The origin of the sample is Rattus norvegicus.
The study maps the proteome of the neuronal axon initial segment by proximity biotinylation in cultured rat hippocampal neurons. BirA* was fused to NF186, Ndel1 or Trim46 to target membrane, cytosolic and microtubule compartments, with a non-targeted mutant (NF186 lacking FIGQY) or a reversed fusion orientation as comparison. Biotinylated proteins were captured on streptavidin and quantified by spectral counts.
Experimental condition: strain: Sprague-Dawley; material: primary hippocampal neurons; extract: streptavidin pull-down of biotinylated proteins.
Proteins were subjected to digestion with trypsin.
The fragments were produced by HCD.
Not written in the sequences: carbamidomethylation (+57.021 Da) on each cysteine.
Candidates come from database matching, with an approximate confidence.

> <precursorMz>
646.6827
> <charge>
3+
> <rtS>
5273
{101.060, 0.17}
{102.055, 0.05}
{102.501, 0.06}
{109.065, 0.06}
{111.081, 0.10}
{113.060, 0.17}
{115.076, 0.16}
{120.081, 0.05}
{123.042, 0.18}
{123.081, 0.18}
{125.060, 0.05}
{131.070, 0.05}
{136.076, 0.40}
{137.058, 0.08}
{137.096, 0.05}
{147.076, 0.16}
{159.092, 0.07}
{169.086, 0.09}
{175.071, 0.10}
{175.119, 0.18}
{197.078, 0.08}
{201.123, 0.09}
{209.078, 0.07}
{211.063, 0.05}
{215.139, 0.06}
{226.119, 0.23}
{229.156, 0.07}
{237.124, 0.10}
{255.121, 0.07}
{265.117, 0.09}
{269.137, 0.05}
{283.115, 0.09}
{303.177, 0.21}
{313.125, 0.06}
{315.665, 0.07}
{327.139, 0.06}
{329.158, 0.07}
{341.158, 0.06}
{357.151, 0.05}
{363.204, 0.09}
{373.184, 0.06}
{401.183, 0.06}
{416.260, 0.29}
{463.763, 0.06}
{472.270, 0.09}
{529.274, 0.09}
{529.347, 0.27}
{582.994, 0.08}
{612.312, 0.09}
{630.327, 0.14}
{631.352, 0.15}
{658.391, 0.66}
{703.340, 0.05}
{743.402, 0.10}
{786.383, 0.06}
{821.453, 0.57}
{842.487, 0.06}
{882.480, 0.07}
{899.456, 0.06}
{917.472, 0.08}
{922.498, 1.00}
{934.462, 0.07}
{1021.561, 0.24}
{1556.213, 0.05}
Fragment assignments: [(175.119, "y1+ +R"), (303.177, "y2+ +Q"), (416.260, "y3+ +L"), (529.347, "y4+ +L"), (658.391, "y5+ +E"), (821.453, "y6+ +Y"), (922.498, "y7+ +T"), (1021.561, "y8+ +V"), (882.480, "y15++"), (175.071, "b2+ +SS"), (703.340, "b7+"), (917.472, "b9+ +TL"), (786.383, "b8-H2O+"), (899.456, "b9-H2O+"), (147.076, "a2+"), (201.123, "VT internal"), (215.139, "TL internal"), (226.119, "PQ internal"), (237.124, "TY-CO internal"), (265.117, "TY internal"), (373.184, "PQF internal"), (529.274, "PQFGV internal"), (630.327, "PQFGVT internal"), (102.055, "Imm-E"), (120.081, "Imm-F"), (136.076, "Imm-Y")]
Candidate: SSPQFGVTLVTYELLQR
Posterior probability: 99%
Molecular formula: C88H140N22O27 | Intensity explained: 62% | Cleavages seen: 10 of 16 | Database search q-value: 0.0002 | Protein: Electrogenic aspartate/glutamate antiporter SLC25A12, mitochondrial (Slc25a12, F1LX07) | Position in protein: 586-602 | Neutral mass: 1937.026 Da | Residues whose order the peaks leave open: P3-V7, T8-L9